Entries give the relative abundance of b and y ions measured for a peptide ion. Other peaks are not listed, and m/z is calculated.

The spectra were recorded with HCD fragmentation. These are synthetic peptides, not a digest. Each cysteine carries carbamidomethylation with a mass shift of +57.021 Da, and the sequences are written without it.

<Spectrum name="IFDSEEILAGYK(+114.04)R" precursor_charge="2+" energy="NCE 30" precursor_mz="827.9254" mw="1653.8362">
<mz>821.4628 708.3787 637.3416 934.5469 1063.5895 1394.6910 721.3039 1279.6641 834.3880 1192.6321 261.1598 376.1867 580.3202 175.1190 417.2568 771.3834 463.2187 592.2613 1541.7594 697.8492 947.4720 1018.5092</mz>
<intensity>100 92 81 47 42 35 31 20 17 17 16 16 11 10 8 7 6 6 5 4 4 3</intensity>
<ann>"y6" "y5" "y4" "y7" "y8" "y11" "b6" "y10" "b7" "y9" "b2" "b3" "y3" "y1" "y2" "y12(2+)" "b4" "b5" "y12" "y11(2+)" "b8" "b9"</ann>
</Spectrum>

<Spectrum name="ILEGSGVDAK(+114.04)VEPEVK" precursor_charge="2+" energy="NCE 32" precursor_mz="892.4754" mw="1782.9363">
<mz>472.2766 1128.5895 227.1754 1013.5626 700.3876 1428.7329 601.3192 246.1812 942.5255 1284.6794 1557.7755 1227.6580 1371.7114 147.1128 835.9334 714.8701 356.2180 779.3914 1183.6317 705.3672 771.3883 1312.6743 413.2395 375.2238</mz>
<intensity>100 56 45 36 35 34 31 28 28 25 22 16 14 13 13 12 10 9 9 8 7 7 5 4</intensity>
<ann>"y4" "y9" "b2" "y8" "y6" "y13" "y5" "y2" "y7" "y11" "y14" "y10" "y12" "y1" "y15(2+)" "y13(2+)" "b3" "y14(2+)" "b11" "b13(2+)" "b8" "b12" "b4" "y3"</ann>
</Spectrum>